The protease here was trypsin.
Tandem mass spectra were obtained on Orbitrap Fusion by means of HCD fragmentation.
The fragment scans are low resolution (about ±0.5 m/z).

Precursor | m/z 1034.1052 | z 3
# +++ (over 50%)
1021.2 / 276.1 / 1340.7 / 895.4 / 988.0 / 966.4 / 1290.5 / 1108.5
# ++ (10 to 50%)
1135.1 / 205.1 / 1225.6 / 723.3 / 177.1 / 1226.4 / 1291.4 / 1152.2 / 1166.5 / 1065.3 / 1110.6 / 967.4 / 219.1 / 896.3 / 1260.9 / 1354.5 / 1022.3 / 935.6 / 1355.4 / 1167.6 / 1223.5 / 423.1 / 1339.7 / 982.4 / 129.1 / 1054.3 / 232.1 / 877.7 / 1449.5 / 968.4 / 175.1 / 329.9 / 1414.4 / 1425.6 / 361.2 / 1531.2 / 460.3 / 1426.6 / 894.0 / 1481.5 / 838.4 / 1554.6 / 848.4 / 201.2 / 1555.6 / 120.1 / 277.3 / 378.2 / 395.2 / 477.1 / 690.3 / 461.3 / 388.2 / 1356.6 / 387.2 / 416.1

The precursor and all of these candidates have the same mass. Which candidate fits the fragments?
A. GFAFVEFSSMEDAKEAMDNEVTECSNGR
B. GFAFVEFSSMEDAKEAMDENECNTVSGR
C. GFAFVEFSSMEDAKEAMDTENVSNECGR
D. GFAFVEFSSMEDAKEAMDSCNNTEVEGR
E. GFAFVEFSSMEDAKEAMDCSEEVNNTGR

D fits best.

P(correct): 99%
Assigned peaks:
- 120.1: Imm-F
- 175.1: y1
- 177.1: a2
- 205.1: b2
- 232.1: y2
- 276.1: b3
- 361.2: y3
- 395.2: a4
- 423.1: b4
- 460.3: y4
- 690.3: y6
- 838.4: b15²⁺
- 877.7: y16²⁺
- 966.4: y26³⁺
- 988.0: b18-H2O²⁺
- 1021.2: y9
- 1022.3: y9 isotope
- 1065.3: y19²⁺
- 1108.5: y10 or y20²⁺
- 1152.2: y21²⁺
- 1223.5: y11
- 1225.6: y22²⁺
- 1290.5: y23²⁺
- 1339.7: y24²⁺
- 1354.5: y12
- 1355.4: y12 isotope
- 1425.6: y13
- 1426.6: y13 isotope
- 1554.6: y14
- 1555.6: y14 isotope